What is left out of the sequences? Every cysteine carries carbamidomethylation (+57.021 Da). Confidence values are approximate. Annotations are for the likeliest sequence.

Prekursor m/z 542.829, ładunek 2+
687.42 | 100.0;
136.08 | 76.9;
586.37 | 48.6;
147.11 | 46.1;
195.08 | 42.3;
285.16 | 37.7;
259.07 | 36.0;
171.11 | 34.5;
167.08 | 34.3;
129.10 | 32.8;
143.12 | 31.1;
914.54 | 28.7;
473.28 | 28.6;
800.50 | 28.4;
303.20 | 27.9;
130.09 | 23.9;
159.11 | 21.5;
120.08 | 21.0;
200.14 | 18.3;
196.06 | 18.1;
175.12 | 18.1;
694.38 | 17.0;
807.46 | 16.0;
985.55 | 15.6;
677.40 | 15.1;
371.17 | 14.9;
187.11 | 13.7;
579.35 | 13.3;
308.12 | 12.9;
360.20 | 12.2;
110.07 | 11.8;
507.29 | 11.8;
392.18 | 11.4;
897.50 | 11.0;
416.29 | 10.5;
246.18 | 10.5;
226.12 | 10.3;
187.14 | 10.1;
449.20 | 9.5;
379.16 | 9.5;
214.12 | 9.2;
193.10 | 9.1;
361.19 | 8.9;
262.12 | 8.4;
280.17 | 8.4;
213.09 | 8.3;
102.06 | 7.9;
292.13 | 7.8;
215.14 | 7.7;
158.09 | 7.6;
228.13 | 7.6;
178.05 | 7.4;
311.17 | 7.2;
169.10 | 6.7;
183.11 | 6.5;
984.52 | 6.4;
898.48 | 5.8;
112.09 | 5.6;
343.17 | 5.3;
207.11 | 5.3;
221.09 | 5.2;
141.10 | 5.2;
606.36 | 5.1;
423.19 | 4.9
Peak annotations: imm. R-NH3 (112.09), a2 (143.12), y1-NH3 (158.09), b2 (171.11), y1 (175.12), b3 (285.16), y3-NH3 (343.17), y3 (360.20), y4 (473.28), y5 (586.37), y6 (687.42), y7 (800.50), y8 (914.54)
Candidate sequences:
#1 VANLTIINAR (99%)
Modifications: none
Monoisotopic mass: 1083.6400 Da
Backbone bonds with an ion: 7 of 9
Neutral mass: 1083.643 Da
Order not shown by the fragments: V1-A2, N8-A9
Probably mixed in: EM[+15.9949]LDYIGVK (2+, m/z 542.27): y1 (147.11), y2 (246.18), y3 (303.20), y4 (416.29), y5 (579.35), y6 (694.38), y7 (807.46)

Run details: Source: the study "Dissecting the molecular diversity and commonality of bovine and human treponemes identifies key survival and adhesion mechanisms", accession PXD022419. Sample details: organism: Treponema pedis; material: cell pellet. The protease here was trypsin. Note that the instrument was Q Exactive.